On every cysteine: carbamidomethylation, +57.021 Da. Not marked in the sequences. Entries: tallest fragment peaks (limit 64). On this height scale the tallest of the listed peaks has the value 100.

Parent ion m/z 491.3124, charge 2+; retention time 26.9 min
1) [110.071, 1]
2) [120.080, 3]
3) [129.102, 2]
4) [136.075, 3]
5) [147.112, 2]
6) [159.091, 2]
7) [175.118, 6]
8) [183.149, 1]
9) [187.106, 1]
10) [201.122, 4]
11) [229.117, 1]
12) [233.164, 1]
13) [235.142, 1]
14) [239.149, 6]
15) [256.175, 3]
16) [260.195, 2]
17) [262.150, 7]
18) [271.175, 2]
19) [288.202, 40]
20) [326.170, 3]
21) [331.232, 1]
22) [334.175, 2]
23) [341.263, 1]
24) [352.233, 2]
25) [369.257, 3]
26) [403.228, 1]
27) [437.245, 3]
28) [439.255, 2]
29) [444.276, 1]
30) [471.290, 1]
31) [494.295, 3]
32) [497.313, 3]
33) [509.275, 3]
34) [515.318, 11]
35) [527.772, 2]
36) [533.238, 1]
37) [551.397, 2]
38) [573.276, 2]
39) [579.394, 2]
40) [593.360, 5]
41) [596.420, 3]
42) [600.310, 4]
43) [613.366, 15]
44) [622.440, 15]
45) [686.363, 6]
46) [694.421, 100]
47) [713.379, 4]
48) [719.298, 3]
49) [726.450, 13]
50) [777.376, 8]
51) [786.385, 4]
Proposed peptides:
* VRLPLDLR (0.99)
Modified residues: none
Formula: C44H80N14O11
Error: -2.9 ppm
Share of listed intensity explained: 65%
Cleavages seen: 5 of 7
Measured neutral mass: 980.610 Da
Matched peaks:
- 175.118: y1
- 288.202: y2
- 403.228: y3
- 613.366: y5
- 726.450: y6
- 256.175: b2
- 369.257: b3
- 579.394: b5
- 694.421: b6
- 271.175: y2-NH3
- 239.149: b2-NH3
- 352.233: b3-NH3
- 341.263: a3
- 551.397: a5
- 201.122: int LD-CO
- 229.117: int LD
- 326.170: int PLD
- 439.255: int LPLD

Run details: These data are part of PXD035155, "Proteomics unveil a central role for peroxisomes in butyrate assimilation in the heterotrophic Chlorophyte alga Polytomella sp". Sample source (organism): Polytomella sp. SAG 198.80. Recorded for this sample: strain: SAG 198.80; material: cells; medium: HBP medium with butyrate (1 gC/L); time: exponential growth phase. enzyme=trypsin. Note that the instrument was Q Exactive HF.